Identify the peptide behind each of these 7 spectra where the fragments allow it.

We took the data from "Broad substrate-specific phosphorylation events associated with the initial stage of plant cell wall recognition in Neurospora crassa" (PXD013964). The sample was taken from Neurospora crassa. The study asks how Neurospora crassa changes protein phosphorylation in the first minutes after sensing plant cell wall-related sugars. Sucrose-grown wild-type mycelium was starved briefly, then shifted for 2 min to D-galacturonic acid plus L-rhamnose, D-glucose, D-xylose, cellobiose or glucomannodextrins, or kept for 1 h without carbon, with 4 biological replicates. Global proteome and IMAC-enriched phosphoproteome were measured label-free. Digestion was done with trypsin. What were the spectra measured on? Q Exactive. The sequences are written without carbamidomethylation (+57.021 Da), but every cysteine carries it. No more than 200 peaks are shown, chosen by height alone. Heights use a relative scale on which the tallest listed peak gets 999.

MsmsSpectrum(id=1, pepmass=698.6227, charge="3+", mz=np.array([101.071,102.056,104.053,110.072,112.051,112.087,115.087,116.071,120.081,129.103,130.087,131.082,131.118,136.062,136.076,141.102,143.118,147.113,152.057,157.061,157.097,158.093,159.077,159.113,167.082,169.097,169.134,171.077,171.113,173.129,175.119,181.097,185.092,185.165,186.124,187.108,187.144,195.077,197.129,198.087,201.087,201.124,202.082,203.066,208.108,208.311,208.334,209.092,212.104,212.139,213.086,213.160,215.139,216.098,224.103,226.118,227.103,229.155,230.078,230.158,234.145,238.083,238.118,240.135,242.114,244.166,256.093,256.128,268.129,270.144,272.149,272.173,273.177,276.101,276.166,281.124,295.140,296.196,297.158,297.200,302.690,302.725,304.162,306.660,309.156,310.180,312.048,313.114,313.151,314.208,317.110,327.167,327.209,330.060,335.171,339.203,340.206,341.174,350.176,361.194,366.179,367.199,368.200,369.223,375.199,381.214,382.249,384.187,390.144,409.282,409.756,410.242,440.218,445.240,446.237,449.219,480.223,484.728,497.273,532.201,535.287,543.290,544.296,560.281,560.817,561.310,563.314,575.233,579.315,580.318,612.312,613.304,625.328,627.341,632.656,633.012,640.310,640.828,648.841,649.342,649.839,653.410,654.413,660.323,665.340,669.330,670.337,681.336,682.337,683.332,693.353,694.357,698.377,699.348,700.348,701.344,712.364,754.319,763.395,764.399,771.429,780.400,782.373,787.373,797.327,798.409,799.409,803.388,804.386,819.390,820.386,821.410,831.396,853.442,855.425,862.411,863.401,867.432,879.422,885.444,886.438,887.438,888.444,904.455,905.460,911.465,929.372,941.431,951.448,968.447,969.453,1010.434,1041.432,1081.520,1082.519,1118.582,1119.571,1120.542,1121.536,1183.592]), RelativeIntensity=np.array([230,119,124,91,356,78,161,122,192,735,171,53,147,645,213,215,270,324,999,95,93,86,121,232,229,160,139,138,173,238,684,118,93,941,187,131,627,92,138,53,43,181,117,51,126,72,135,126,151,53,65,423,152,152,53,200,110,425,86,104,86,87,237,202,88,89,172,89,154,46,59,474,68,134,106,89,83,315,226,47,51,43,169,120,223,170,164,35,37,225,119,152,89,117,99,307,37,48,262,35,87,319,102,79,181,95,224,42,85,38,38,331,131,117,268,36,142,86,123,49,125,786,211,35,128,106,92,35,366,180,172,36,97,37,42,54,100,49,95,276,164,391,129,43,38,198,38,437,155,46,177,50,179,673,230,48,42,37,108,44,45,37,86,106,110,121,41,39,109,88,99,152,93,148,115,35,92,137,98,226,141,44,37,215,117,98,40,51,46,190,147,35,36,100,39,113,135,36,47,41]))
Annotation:
mz,ion
175.12,y1
304.16,y2
375.20,y3
446.24,y4
543.29,y5
272.15,y5++
797.33,y7
171.11,b2
158.09,y1-NH3
612.31,y6-H3PO4
306.66,y6-H3PO4++
350.18,y7-H3PO4++
798.41,y8-H3PO4
885.44,y9-H3PO4
240.14,b3-H3PO4
297.16,b4-H3PO4
410.24,b5-H3PO4
497.27,b6-H3PO4
625.33,b7-H3PO4
712.36,b8-H3PO4
941.43,b10-H3PO4
143.12,a2
101.07,immonium Q
102.06,immonium E
112.09,immonium R-NH3
544.30,y5 M+1
799.41,y8-H3PO4 M+1
Proposed peptide: GLS(ph)GLSQSNDASVSS(ph)PAAER selected as M+1 [possible]; GLSGLS(ph)QSNDASVSS(ph)PAAER selected as M+1 [unlikely]; GLSGLSQSNDAS(ph)VSS(ph)PAAER selected as M+1 [unlikely]; GLSGLSQS(ph)NDASVSS(ph)PAAER selected as M+1 [unlikely]
Same sequence; the site is what is uncertain.
Observed mass: 2092.846 Da (M+1 peak)

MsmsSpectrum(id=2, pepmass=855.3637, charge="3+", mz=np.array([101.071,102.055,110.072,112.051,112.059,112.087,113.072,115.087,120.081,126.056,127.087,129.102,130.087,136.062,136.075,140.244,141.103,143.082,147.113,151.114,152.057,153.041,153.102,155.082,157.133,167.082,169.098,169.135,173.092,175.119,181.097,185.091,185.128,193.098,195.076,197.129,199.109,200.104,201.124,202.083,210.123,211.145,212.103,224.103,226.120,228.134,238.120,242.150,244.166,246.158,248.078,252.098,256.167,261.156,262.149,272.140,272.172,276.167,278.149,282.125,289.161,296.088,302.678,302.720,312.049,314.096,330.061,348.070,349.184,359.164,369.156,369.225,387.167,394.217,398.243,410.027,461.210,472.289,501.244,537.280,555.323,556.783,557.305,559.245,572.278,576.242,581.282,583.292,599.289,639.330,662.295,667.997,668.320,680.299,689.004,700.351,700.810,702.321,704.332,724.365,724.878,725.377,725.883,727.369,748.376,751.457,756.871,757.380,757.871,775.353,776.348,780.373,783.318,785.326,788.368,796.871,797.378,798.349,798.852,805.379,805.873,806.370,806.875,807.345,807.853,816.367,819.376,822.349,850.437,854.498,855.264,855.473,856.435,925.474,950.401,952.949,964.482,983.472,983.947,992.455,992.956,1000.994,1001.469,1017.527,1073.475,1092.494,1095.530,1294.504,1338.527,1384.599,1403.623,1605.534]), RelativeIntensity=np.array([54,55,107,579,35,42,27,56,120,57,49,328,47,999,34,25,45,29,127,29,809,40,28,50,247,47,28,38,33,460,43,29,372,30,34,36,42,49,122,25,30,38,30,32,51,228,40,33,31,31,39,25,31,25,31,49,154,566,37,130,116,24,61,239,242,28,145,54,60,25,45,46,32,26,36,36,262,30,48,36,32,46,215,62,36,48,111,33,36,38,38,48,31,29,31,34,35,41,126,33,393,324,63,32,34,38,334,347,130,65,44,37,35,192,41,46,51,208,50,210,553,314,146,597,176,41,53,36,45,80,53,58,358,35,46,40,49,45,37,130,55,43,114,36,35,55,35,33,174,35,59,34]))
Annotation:
mz,ion
175.12,y1
461.21,y4
576.24,y5
704.33,y6
950.40,y8
1403.62,y12
702.32,y12++
185.13,b2
256.17,b3
807.35,b15++
387.17,y3-NH3
157.13,a2
101.07,immonium Q
112.09,immonium R-NH3
807.85,b15++ M+1
Proposed peptide: LAAQGGSARS(ph)T(ph)PQLDMDKDGNDR selected as M+1 [unlikely]; LAAQGGS(ph)ARST(ph)PQLDMDKDGNDR selected as M+1 [unlikely]; LAAQGGS(ph)ARS(ph)TPQLDMDKDGNDR selected as M+1 [unlikely]
Same sequence; the site is what is uncertain.
Observed mass: 2563.069 Da (M+1 peak)

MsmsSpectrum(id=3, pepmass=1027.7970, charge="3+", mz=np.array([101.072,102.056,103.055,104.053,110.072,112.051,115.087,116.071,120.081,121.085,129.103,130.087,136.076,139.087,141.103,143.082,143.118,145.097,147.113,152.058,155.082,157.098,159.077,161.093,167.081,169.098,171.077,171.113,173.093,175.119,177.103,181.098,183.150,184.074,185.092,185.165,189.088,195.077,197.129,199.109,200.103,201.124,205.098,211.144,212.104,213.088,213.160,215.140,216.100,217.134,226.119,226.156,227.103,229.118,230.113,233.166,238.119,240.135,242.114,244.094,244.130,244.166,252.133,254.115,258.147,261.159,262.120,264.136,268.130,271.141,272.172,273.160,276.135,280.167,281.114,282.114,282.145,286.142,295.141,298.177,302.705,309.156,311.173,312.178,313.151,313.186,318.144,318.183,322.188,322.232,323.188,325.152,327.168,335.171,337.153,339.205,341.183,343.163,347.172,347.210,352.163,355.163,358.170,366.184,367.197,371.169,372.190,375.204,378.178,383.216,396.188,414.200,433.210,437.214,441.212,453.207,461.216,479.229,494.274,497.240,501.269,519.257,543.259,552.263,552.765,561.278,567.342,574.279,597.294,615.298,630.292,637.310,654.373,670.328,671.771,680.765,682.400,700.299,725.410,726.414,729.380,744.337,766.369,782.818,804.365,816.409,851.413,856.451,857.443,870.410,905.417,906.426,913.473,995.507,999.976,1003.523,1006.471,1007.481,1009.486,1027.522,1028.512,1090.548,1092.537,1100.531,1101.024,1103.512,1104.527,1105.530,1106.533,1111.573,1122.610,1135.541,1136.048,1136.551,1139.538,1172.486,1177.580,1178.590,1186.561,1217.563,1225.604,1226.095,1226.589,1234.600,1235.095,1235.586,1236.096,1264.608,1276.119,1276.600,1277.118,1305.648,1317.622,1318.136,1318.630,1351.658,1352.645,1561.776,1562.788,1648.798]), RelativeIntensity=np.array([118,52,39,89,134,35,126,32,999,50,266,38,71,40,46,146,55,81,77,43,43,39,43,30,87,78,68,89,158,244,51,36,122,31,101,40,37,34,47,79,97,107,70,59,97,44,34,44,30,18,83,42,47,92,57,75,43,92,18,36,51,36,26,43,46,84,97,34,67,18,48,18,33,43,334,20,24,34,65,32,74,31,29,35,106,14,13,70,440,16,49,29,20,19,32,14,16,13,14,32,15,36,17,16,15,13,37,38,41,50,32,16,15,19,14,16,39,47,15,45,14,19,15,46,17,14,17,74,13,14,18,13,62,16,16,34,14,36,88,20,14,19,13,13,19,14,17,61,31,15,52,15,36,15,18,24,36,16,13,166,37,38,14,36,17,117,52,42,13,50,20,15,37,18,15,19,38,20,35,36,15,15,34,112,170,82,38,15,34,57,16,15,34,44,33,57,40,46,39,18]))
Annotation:
mz,ion
175.12,y1
322.19,y2
437.21,y3
574.28,y4
352.16,y5++
804.37,y6
905.42,y7
453.21,y7++
1006.47,y8
1103.51,y9
552.26,y9++
1217.56,y10
1135.54,y19++
1234.60,y21++
143.08,b2
230.11,b3
343.16,y5-H2O++
543.26,y9-H2O++
1225.60,y21-H2O++
1276.12,y22-H3PO4++
212.10,b3-H2O
313.15,b4-H2O
414.20,b5-H2O
115.09,a2
102.06,immonium E
104.05,immonium M
110.07,immonium H
120.08,immonium F
121.09,immonium F M+1
323.19,y2 M+1
552.77,y9++ M+1
906.43,y7 M+1
1007.48,y8 M+1
1136.05,y19++ M+1
1136.55,y19++ M+2
1226.10,y21-H2O++ M+1
1226.59,y21-H2O++ M+2
1235.10,y21++ M+1
1235.59,y21++ M+2
1236.10,y21++ M+3
Proposed peptide: AASTTT(ph)PTATTRPFFTMNPTTTEHDFR selected as M+1 [possible]; AAST(ph)TTPTATTRPFFTMNPTTTEHDFR selected as M+1 [unlikely]; AAS(ph)TTTPTATTRPFFTMNPTTTEHDFR selected as M+1 [unlikely]; AASTT(ph)TPTATTRPFFTMNPTTTEHDFR selected as M+1 [unlikely]
Same sequence; the site is what is uncertain.
Observed mass: 3080.369 Da (M+1 peak)

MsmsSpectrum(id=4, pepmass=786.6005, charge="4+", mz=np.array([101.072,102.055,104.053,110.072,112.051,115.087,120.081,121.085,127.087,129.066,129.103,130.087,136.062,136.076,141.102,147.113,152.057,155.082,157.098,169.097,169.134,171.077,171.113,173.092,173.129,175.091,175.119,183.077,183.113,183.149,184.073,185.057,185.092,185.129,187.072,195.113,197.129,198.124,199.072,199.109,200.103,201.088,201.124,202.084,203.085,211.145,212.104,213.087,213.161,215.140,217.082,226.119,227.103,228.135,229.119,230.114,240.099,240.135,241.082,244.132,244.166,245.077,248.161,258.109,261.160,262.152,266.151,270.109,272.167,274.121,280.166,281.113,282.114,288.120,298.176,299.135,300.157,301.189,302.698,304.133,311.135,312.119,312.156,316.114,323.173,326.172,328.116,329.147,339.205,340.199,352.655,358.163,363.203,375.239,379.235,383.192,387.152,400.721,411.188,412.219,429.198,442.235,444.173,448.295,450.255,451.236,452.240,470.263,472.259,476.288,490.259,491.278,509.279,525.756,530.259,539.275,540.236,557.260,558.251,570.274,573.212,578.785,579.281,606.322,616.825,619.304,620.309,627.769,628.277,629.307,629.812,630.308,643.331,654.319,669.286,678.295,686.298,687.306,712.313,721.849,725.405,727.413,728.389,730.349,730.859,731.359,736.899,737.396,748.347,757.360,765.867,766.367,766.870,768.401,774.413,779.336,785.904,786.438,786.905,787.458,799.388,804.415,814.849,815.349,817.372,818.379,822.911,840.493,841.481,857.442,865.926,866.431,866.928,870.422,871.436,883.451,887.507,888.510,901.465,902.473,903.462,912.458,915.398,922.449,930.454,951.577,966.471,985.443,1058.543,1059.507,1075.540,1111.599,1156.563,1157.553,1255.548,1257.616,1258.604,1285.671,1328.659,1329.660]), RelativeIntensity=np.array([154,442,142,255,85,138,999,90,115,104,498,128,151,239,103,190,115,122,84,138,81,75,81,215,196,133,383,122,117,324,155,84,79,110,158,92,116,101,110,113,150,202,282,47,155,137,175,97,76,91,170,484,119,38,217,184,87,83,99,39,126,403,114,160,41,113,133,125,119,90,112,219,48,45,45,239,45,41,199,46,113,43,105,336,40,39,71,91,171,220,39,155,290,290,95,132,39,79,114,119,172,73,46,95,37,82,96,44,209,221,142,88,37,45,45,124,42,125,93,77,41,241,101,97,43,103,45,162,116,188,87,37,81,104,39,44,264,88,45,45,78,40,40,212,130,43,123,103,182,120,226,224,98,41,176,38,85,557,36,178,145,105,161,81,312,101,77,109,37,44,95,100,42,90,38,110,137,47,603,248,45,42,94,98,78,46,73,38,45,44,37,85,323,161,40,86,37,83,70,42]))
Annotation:
mz,ion
175.12,y1
262.15,y2
375.24,y3
490.26,y4
619.30,y5
748.35,y6
627.77,y10++
678.30,y11++
779.34,y13++
814.85,y14++
229.12,b2
358.16,b3
429.20,b4
557.26,b5
686.30,b6
799.39,b7
870.42,b8
985.44,b9
472.26,y4-H2O
730.35,y6-H2O
817.37,y7-H3PO4
1059.51,y9-H3PO4
530.26,y9-H3PO4++
1156.56,y10-H3PO4
578.79,y10-H3PO4++
1257.62,y11-H3PO4
629.31,y11-H3PO4++
1328.66,y12-H3PO4
765.87,y14-H3PO4++
865.93,y16-H3PO4++
930.45,y17-H3PO4++
411.19,b4-H2O
540.24,b5-NH3
669.29,b6-NH3
201.12,a2
270.11,internal-AES-H2O
274.12,internal-AMA
288.12,internal-AES
300.16,internal-LAD
304.13,internal-MAT
311.14,internal-EAQ-H2O
316.11,internal-DEA
329.15,internal-EAQ
340.20,internal-PNK
387.15,internal-ADEA
444.17,internal-DEAQ
101.07,immonium Q
102.06,immonium E
104.05,immonium M
620.31,y5 M+1
629.81,y11-H3PO4++ M+1
630.31,y11-H3PO4++ M+2
687.31,b6 M+1
731.36,y6-H2O M+1
766.37,y14-H3PO4++ M+1
766.87,y14-H3PO4++ M+2
815.35,y14++ M+1
818.38,y7-H3PO4 M+1
866.43,y16-H3PO4++ M+1
866.93,y16-H3PO4++ M+2
1329.66,y12-H3PO4 M+1
Proposed peptide: LDEAQELADEAESLAMATPNKS(ph)EEDLSR selected as M+1 [confident]
Theoretical neutral mass: 3141.3697 Da
Observed mass: 3142.373 Da (M+1 peak)

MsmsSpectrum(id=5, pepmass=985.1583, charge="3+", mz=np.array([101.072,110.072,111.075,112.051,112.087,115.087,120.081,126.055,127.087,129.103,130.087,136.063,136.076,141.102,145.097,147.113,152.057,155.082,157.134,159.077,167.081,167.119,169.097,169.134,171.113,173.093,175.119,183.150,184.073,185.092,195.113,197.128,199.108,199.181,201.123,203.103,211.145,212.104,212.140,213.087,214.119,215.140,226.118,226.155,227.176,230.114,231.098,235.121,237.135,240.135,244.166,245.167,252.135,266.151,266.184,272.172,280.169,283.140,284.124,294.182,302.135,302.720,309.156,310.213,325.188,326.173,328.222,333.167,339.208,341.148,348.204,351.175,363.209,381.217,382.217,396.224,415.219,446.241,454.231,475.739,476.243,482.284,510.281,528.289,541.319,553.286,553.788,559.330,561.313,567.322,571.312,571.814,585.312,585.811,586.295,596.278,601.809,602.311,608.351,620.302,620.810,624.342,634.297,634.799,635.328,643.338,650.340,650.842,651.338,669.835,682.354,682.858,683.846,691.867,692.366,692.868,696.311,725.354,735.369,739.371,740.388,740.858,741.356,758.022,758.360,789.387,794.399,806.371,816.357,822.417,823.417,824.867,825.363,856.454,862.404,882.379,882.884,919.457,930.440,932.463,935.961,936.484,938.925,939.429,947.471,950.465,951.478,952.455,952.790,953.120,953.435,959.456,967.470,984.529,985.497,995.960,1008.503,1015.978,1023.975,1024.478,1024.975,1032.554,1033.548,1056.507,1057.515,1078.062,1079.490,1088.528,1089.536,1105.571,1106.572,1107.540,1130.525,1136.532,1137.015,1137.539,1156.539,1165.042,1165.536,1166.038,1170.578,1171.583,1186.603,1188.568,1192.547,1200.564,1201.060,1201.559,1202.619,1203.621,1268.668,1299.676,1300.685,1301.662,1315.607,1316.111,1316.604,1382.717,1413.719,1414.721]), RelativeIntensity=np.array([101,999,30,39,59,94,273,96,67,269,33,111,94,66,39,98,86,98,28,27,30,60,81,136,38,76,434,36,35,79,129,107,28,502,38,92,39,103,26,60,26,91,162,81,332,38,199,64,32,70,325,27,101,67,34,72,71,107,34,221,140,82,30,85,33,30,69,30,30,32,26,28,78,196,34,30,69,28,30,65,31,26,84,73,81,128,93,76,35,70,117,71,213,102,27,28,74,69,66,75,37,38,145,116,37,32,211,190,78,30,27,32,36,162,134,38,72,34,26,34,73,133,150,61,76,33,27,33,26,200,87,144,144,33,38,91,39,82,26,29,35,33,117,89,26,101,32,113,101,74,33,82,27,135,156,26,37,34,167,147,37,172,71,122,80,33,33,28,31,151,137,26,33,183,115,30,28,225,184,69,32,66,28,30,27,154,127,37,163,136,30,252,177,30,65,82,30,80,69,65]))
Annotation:
mz,ion
147.11,y1
244.17,y2
381.22,y3
608.35,y5
1008.50,y9
1105.57,y10
553.29,y10++
1202.62,y11
601.81,y11++
1299.68,y12
650.34,y12++
1413.72,y13
173.09,b2
129.10,y1-H2O
130.09,y1-NH3
226.16,y2-H2O
1088.53,y10-NH3
1089.54,y20-NH3++
155.08,b2-H2O
252.14,b3-H2O
682.35,b7-H2O
739.37,b8-H2O
145.10,a2
226.12,internal-GPA
294.18,internal-PPV
309.16,internal-NPP
348.20,internal-PLH
561.31,internal-PLHVN
110.07,immonium H
120.08,immonium F
111.08,immonium H M+1
245.17,y2 M+1
382.22,y3 M+1
553.79,y10++ M+1
602.31,y11++ M+1
650.84,y12++ M+1
651.34,y12++ M+2
1106.57,y10 M+1
1203.62,y11 M+1
1300.69,y12 M+1
1414.72,y13 M+1
Proposed peptide: ATPPVSFGPAS(ph)PLHVNPPPPSTDNIHPK selected as M+2 [possible]; ATPPVS(ph)FGPASPLHVNPPPPSTDNIHPK selected as M+2 [unlikely]; AT(ph)PPVSFGPASPLHVNPPPPSTDNIHPK selected as M+2 [unlikely]
Same sequence; the site is what is uncertain.
Observed mass: 2952.453 Da (M+2 peak)

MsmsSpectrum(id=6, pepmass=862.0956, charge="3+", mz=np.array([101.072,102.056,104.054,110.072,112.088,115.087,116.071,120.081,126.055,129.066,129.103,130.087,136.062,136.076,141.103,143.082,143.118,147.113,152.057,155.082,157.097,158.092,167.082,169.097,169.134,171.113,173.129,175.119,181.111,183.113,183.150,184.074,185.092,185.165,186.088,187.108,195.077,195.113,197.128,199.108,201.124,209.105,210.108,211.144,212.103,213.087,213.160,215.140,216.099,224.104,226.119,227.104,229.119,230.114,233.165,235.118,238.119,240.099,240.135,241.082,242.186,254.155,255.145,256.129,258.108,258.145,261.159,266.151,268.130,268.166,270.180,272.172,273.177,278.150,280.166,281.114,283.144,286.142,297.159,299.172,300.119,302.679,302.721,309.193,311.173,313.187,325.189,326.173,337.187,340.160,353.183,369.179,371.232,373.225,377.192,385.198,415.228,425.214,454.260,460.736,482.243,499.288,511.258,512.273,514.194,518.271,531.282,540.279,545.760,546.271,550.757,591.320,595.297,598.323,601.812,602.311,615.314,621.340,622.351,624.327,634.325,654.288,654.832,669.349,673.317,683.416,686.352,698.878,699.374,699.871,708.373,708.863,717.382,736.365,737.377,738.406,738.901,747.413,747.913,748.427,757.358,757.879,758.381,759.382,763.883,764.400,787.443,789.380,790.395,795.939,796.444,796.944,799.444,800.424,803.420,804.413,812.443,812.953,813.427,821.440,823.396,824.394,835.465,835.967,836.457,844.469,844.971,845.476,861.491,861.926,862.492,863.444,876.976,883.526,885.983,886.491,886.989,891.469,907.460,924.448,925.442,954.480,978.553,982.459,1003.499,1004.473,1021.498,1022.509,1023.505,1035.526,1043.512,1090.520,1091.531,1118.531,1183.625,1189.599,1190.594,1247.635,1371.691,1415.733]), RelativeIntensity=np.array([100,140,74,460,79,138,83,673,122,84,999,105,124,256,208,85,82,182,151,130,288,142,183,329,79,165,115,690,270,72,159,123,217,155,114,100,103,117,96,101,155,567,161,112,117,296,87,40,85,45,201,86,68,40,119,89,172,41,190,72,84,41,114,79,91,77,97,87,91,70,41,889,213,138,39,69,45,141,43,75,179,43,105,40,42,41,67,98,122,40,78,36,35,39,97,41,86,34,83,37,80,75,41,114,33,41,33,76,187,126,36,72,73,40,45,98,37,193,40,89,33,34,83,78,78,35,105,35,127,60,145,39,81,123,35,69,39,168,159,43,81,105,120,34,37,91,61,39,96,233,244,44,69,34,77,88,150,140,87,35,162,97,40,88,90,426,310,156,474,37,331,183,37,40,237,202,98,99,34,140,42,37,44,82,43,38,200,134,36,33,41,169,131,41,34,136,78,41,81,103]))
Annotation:
mz,ion
175.12,y1
272.17,y2
373.23,y3
621.34,y5
311.17,y5++
736.37,y6
823.40,y7
924.45,y8
1021.50,y9
511.26,y9++
242.19,b2
371.23,b3
499.29,b4
683.42,b6
883.53,b8
158.09,y1-NH3
255.15,y2-NH3
1004.47,y9-NH3
1090.52,y10-H3PO4
545.76,y10-H3PO4++
1189.60,y11-H3PO4
595.30,y11-H3PO4++
757.88,y14-H3PO4++
268.13,internal-PTS-H2O
286.14,internal-PTS
300.12,internal-SPD
313.19,internal-QLA
326.17,internal-PDL
101.07,immonium Q
102.06,immonium E
112.09,immonium R-NH3
120.08,immonium F
273.18,y2 M+1
758.38,y14-H3PO4++ M+1
824.39,y7 M+1
1022.51,y9 M+1
1023.51,y9 M+2
1091.53,y10-H3PO4 M+1
1190.59,y11-H3PO4 M+1
Proposed peptide: IKEQLATVSPDLVS(ph)PTSDTFTPR selected as M+2 [probable]
Theoretical neutral mass: 2581.2677 Da
Observed mass: 2583.265 Da (M+2 peak)

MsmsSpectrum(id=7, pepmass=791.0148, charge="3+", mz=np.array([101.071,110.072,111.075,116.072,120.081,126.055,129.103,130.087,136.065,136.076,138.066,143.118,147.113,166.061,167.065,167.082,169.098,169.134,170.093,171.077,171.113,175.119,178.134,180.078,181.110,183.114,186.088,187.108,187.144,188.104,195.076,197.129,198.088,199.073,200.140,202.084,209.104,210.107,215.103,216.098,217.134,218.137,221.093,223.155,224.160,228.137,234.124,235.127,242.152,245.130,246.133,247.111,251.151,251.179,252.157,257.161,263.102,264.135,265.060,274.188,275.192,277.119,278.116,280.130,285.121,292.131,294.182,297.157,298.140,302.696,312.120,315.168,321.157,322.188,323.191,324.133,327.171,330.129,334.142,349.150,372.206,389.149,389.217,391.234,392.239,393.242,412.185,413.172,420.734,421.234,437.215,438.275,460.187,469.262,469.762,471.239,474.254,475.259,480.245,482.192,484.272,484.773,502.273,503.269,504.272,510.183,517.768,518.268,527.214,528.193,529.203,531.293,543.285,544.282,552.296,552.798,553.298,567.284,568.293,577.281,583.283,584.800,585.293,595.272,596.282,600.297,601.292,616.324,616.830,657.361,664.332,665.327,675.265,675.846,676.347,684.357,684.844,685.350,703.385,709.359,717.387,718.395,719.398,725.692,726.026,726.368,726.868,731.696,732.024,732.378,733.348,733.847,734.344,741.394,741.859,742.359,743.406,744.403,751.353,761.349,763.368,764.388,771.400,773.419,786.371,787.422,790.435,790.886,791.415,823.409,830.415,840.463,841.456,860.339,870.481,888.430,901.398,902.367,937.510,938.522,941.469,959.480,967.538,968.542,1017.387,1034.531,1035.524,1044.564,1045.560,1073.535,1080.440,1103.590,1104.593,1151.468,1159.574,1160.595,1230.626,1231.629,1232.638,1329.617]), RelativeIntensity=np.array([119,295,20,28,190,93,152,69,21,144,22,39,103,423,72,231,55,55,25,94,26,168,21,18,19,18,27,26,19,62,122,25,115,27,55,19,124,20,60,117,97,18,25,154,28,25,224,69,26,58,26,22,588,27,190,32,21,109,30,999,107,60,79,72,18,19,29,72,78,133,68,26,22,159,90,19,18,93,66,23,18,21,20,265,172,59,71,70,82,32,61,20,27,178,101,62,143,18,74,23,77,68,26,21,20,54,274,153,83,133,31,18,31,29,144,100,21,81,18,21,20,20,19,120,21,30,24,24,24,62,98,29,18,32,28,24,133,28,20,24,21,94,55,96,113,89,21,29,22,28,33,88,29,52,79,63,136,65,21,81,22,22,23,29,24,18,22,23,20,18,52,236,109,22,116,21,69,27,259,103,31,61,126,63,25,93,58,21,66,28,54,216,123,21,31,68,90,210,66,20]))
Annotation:
mz,ion
175.12,y1
274.19,y2
389.22,y3
743.41,y6
372.21,y6++
840.46,y7
420.73,y7++
937.51,y8
469.26,y8++
601.29,y10++
1329.62,y12
216.10,b2
315.17,b3
257.16,y2-NH3
1103.59,y10-H3PO4
552.30,y10-H3PO4++
616.32,y12-H3PO4++
198.09,b2-H2O
199.07,b2-NH3
297.16,b3-H2O
298.14,b3-NH3
412.19,b4-H2O
413.17,b4-NH3
527.21,b5-H2O
528.19,b5-NH3
675.27,b6-NH3
860.34,b8-H2O
1080.44,b10-H2O
1151.47,b11-H2O
101.07,a1
188.10,a2
278.12,internal-GYG
292.13,internal-YGA
330.13,internal-VDD
334.14,internal-FEG
349.15,internal-GYGA
664.33,internal-PPPKED
120.08,immonium F
136.08,immonium Y
275.19,y2 M+1
421.23,y7++ M+1
469.76,y8++ M+1
552.80,y10-H3PO4++ M+1
553.30,y10-H3PO4++ M+2
616.83,y12-H3PO4++ M+1
744.40,y6 M+1
1104.59,y10-H3PO4 M+1
Proposed peptide: QSVDDFEGYGAPS(ph)PPPKEDVR selected as M+1 [probable]
Theoretical neutral mass: 2369.0213 Da
Observed mass: 2370.023 Da (M+1 peak)